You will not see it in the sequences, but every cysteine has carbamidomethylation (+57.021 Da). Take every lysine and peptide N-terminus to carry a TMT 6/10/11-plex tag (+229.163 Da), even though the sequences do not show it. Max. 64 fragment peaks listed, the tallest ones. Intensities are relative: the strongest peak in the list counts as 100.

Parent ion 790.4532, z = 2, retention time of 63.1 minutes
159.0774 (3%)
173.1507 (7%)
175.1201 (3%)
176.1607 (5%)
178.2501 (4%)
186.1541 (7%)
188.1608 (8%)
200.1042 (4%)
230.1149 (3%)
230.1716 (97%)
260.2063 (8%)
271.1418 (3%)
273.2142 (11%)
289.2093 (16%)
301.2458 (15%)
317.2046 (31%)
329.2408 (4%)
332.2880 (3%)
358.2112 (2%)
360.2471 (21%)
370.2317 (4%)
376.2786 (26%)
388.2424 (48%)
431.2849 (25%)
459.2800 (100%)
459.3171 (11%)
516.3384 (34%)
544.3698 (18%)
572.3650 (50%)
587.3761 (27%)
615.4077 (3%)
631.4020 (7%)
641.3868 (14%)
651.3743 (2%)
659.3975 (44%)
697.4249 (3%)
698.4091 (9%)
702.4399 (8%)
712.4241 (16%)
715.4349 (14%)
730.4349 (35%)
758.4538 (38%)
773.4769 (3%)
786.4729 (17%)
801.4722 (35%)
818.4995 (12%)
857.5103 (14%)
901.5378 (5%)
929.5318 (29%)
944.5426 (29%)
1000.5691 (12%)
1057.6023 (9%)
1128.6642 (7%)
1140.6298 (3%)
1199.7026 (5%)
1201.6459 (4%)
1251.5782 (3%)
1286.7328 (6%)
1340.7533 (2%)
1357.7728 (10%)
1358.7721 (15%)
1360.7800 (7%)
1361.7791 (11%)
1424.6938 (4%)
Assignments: 159.0774 [internal SA] | 200.1042 [internal AQ] | 230.1149 [internal SAA] | 230.1716 [intact tag] | 271.1418 [internal AAQ] | 289.2093 [a1] | 317.2046 [b1] | 360.2471 [a2] | 370.2317 [b2-H2O] | 376.2786 [y1] | 388.2424 [b2] | 431.2849 [a3] | 459.2800 [b3] | 459.3171 [y2-CH4SO] | 516.3384 [y3-CH4SO] | 544.3698 [a4] | 572.3650 [b4] | 587.3761 [y4-CH4SO] | 631.4020 [a5] | 641.3868 [b5-H2O] | 651.3743 [y4] | 659.3975 [b5] | 702.4399 [a6] | 712.4241 [b6-H2O] | 715.4349 [y5-CH4SO] | 730.4349 [b6] | 758.4538 [p-CH4SO^2] | 773.4769 [a7] | 786.4729 [y6-CH4SO] | 801.4722 [b7] | 857.5103 [y7-CH4SO] | 901.5378 [a8] | 929.5318 [b8] | 944.5426 [y8-CH4SO] | 1000.5691 [b9] | 1128.6642 [y10-CH4SO] | 1140.6298 [b11-CH4SO] | 1199.7026 [y11-CH4SO]
Plausible peptides:
- SAAISAAQAGM(ox)K (confidence 99%)
Mods: oxidation on M11
Formula: C61[13C]8H120N16[15N]2O21S
Theoretical neutral mass: 1578.8805 Da
Bond coverage: 10 of 11
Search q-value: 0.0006
Source protein: Electron-transferring-flavoprotein dehydrogenase (Dhaf_2774, B8FX79)
Observed mass: 1578.892 Da

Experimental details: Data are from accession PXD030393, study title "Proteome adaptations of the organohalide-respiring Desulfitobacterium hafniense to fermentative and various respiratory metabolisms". The specimen is from Desulfitobacterium hafniense DCB-2. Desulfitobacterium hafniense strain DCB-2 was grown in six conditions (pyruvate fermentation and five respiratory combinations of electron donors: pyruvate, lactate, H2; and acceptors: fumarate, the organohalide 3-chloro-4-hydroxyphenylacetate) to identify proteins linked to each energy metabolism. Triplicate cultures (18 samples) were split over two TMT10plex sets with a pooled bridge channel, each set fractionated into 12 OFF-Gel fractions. Sample details: strain: DCB-2; material: cells; extract: OFF-Gel peptide fraction; fraction: 12. Digestion protease: trypsin. Tandem mass spectra were obtained on Orbitrap Fusion Lumos by means of HCD fragmentation.